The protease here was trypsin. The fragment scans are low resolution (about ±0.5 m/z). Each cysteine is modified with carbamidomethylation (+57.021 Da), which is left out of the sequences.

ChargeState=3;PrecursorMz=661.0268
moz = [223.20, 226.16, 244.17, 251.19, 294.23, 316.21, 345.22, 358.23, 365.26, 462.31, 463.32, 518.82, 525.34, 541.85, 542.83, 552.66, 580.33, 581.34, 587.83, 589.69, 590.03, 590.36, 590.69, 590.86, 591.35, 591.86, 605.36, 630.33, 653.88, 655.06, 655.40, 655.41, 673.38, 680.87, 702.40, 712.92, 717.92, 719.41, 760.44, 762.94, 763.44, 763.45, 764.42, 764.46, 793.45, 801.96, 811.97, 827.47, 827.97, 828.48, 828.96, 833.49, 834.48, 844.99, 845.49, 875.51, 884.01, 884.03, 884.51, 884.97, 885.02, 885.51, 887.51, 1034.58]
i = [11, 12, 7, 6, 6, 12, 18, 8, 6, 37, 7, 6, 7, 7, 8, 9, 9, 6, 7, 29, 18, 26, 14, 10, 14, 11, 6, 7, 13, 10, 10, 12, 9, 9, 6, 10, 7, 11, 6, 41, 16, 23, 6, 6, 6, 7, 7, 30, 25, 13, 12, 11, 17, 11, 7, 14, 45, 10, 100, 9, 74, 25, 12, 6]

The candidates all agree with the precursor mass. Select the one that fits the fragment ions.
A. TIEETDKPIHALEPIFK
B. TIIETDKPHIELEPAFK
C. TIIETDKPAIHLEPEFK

Answer: B

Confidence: 0.99
Assigned peaks:
294.23	y2
365.26	y3
462.31	y4
463.32	y4 isotope
630.33	b11-18(2+)
673.38	b6
760.44	b13(2+)
762.94	y13(2+)
827.47	y14(2+)
833.49	y7
884.01	y15(2+)